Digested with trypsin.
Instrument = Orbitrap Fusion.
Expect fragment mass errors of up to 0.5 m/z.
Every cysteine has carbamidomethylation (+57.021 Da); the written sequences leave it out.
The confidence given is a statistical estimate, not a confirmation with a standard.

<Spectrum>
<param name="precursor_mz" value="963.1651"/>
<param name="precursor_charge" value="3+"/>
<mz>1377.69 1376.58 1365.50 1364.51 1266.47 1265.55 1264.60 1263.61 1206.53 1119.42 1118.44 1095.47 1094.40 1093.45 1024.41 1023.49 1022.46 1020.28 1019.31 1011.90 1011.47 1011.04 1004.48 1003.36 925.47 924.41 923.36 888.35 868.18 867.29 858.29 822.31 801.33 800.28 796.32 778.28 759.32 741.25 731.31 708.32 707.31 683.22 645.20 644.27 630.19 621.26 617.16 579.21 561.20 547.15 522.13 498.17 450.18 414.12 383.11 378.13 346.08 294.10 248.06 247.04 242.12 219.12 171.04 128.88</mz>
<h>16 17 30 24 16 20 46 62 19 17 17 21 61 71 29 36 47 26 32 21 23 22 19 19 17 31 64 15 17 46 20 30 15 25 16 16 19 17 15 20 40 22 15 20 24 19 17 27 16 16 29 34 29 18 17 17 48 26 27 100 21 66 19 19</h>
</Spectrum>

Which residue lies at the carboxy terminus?
The residue is lysine (K).

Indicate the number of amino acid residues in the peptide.
26 residues long.

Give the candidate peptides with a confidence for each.
VFVYDKDPGLDDFLGIAVTDKEGVFK (confident, 99%)

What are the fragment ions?
219.12 -> a2, 247.04 -> b2, 294.10 -> y2, 346.08 -> b3, 450.18 -> y4, 547.15 -> y15^3 or y10^2, 561.20 -> y5-H2O, 579.21 -> y5, 683.22 -> b12^2, 707.31 -> y6, 708.32 -> y6+i, 822.31 -> y7, 867.29 -> b7, 868.18 -> b7+i, 923.36 -> y8, 924.41 -> y8+i, 1003.36 -> b9-H2O, 1004.48 -> y9-H2O, 1011.47 -> y19^2, 1022.46 -> y9, 1023.49 -> y9+i, 1093.45 -> y10, 1094.40 -> y10+i, 1206.53 -> y11, 1263.61 -> y12, 1264.60 -> y12+i, 1364.51 -> b12, 1376.58 -> y13, 1377.69 -> y13+i

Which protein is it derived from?
Uncharacterized protein (Tery_4957, Q10V53), residues 35 to 60.

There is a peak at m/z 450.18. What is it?
m/z: 450.18 | Ion: y4 | Description: the last 4 residues (GVFK), charge 1+

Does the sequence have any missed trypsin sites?
2: after K6 and K21.

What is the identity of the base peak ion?
The identity of the m/z 247.04 peak is b2: the first 2 residues (VF), charge 1+.